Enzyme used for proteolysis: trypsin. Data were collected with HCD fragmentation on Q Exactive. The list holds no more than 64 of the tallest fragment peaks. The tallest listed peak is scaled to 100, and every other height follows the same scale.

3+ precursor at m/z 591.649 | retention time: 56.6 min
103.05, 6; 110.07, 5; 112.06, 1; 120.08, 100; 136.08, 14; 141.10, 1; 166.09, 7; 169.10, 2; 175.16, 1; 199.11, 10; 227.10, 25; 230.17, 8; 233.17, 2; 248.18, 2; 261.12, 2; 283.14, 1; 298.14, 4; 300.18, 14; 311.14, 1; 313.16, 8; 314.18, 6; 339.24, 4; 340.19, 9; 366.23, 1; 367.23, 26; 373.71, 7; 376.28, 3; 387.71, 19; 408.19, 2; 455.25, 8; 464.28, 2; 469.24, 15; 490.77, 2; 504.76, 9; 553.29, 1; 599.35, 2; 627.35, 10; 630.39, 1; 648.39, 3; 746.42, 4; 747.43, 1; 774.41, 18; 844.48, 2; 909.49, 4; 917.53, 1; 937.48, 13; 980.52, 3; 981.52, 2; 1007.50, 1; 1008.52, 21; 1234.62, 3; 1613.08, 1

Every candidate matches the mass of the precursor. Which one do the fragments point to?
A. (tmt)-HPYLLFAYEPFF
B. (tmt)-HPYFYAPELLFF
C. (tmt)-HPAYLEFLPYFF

Final answer: B, (tmt)-HPYFYAPELLFF.

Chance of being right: 0.99
Peak annotations: 166.09 -> y1, 313.16 -> y2, 367.23 -> b1, 464.28 -> b2, 627.35 -> b3, 314.18 -> b3(2+), 774.41 -> b4, 387.71 -> b4(2+), 937.48 -> b5, 469.24 -> b5(2+), 1008.52 -> b6, 504.76 -> b6(2+), 553.29 -> b7(2+), 1234.62 -> b8, 981.52 -> y8-H2O, 339.24 -> a1, 599.35 -> a3, 746.42 -> a4, 909.49 -> a5, 980.52 -> a6, 141.10 -> internal AP-CO, 169.10 -> internal AP, 199.11 -> internal PE-CO, 227.10 -> internal PE, 261.12 -> internal PY, 283.14 -> internal YF-CO, 298.14 -> internal APE, 311.14 -> internal YF, 340.19 -> internal PEL, 408.19 -> internal PYF, 110.07 -> imm H, 120.08 -> imm F, 136.08 -> imm Y, 230.17 -> cleaved tag